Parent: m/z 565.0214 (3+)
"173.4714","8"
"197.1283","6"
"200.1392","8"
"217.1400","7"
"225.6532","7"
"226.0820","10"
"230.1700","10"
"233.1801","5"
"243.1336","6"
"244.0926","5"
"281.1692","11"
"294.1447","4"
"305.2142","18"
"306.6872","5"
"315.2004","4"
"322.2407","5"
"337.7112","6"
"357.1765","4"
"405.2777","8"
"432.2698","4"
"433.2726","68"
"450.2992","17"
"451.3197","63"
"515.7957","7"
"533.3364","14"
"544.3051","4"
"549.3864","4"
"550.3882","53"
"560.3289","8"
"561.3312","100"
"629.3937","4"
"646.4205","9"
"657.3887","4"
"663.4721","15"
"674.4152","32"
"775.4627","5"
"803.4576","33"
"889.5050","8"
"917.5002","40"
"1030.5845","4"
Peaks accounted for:
ion	m/z
y1	451.3197
y2	550.3882
y3	663.4721
b1	433.2726
b2	561.3312
b3	674.4152
b4	803.4576
b5	917.5002
b6	1030.5845
b2-NH3	544.3051
b3-NH3	657.3887
a1	405.2777
a2	533.3364
a3	646.4205
a4	775.4627
a5	889.5050
int. EN-H2O	226.0820
int. LE	243.1336
int. EN	244.0926
int. LEN	357.1765
cleaved tag	305.2142
Hits:
1. (itraq8)-QQLENLLVK(itraq8) 0.99
Formula: C62[13C]14H133N19[15N]2O21 | Monoisotopic mass: 1692.0395 Da | Mass error: +1.7 ppm | Bond coverage: 8 of 8 | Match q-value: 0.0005 | Protein match: Eukaryotic translation initiation factor 3 subunit A (RPG1, P38249) | Protein positions: 402-410 | Protein's organism: Saccharomyces cerevisiae | Measured neutral mass: 1692.042 Da | Residues whose order the peaks leave open: none

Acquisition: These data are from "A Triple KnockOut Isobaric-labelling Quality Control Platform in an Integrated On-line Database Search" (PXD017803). Taxonomy: Saccharomyces cerevisiae. Protease: trypsin. Note that fragmentation was by HCD.